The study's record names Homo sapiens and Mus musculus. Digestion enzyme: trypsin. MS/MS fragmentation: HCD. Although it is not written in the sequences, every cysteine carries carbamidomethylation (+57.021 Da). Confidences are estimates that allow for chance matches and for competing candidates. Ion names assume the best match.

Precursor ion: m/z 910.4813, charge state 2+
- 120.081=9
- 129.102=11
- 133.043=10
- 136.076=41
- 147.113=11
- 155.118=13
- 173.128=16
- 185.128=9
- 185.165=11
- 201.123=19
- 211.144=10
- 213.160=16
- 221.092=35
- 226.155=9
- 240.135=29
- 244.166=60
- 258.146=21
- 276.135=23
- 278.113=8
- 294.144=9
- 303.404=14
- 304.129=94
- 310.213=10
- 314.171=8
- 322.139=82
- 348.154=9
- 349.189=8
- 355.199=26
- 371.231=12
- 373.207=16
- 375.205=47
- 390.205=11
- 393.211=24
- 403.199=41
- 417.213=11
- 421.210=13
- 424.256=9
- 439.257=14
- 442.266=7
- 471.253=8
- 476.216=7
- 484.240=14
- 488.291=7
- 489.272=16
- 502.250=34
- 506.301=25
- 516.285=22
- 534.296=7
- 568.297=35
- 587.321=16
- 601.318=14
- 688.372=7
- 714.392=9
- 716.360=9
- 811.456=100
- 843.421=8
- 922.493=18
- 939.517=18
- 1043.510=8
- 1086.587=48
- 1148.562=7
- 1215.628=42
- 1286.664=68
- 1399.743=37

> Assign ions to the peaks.
- Imm-F, 120.081
- y1-H2O, 129.102
- Imm-Y, 136.076
- y1, 147.113
- int. TV-CO, 173.128
- int. LA, 185.128
- int. VL-CO, 185.165
- int. TV, 201.123
- int. PL, 211.144
- int. VL, 213.160
- b2, 221.092
- y2-H2O, 226.155
- int. GTV-H2O, 240.135
- y2, 244.166
- int. GTV, 258.146
- int. FQ, 276.135
- a3, 294.144
- b3-H2O, 304.129
- int. PLV, 310.213
- int. LAE, 314.171
- b3, 322.139
- int. AEF, 348.154
- y3-H2O, 355.199
- int. GTVL, 371.231
- y3, 373.207
- a4, 393.211
- b4-H2O, 403.199
- b4, 421.210
- int. PLVE, 439.257
- int. AEFQ, 476.216
- y4-H2O, 484.240
- y4, 502.250
- a5, 506.301
- b5-H2O, 516.285
- b5, 534.296
- int. PLVEE, 568.297
- b6-H2O, 587.321
- y5, 601.318
- b7-H2O, 716.360
- y7, 811.456
- y8-NH3, 922.493
- y8, 939.517
- y9, 1086.587
- y10, 1215.628
- y11, 1286.664
- y12, 1399.743

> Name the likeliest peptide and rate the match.
YGTVLAEFQPLVEEPK (firm)

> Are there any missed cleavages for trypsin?
Count: 0.